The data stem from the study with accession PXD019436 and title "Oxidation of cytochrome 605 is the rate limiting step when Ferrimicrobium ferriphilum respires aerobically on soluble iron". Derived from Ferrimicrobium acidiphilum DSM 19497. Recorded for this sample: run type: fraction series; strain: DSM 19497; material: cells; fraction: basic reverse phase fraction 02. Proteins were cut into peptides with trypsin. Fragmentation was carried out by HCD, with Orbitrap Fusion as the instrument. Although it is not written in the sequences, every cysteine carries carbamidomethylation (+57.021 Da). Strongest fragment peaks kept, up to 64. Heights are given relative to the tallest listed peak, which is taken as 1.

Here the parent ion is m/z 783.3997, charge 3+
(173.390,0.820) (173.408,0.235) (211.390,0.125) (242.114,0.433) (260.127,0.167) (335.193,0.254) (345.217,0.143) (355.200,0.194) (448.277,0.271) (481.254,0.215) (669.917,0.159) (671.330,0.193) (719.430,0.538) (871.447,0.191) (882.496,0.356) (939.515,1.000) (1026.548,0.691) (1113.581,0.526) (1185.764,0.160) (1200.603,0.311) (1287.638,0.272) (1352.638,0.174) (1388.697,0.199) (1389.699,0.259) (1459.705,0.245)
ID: ASTISTGATVATSSSSGYGTILTSK
Conf.: very high, 99%
Next best: none in contention
Formula: C98H166N26O40
Calculated monoisotopic mass: 2347.1755 Da
Error: +0.8 ppm
Bond coverage: 11 of 24
Source protein: Lipoprotein with Yx(FWY)xxD motif (FEAC_16380, A0A0D8FTF1)
Protein positions: 39-63
Protein's organism: Ferrimicrobium acidiphilum
Order not fixed by the main ion series: A1-T3, I4-A11, G19-I21, T23-K25
Assigned peaks:
335.193: y3
448.277: y4
719.430: y7
882.496: y8
939.515: y9
1026.548: y10
1113.581: y11
1200.603: y12
1287.638: y13
1388.697: y14
260.127: b3
242.114: b3-H2O
355.200: b4-H2O
671.330: b8-H2O
871.447: b10-H2O
1389.699: y14 iso1